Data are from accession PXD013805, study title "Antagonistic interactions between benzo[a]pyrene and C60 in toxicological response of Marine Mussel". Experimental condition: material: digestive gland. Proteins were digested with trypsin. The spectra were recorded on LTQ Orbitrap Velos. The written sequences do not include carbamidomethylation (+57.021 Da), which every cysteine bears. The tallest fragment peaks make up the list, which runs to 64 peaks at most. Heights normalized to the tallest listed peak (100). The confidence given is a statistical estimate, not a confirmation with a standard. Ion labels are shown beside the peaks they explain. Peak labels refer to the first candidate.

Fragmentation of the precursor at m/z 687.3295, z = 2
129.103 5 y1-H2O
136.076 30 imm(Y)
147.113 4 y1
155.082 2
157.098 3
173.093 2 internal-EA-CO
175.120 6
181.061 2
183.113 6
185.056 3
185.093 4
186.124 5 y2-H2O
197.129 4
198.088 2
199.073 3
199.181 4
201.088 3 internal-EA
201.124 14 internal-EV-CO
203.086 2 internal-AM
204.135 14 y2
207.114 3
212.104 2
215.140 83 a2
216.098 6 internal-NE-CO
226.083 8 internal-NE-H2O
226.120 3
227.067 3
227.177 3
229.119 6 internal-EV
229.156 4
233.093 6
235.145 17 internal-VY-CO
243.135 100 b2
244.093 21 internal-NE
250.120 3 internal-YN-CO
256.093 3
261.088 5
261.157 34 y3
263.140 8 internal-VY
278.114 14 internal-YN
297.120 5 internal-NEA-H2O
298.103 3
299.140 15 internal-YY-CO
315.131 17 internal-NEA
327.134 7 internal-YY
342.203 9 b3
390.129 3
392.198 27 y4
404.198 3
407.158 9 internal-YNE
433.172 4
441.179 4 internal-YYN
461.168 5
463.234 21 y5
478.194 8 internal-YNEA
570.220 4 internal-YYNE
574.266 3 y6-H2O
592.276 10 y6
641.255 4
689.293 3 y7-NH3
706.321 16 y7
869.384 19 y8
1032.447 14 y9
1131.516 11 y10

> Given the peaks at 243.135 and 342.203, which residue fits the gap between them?
They sit 99.068 apart, and that matches valine (V) (residue mass 99.068).

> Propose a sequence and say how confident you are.
IEVYYNEAMGGK (prob. 99%)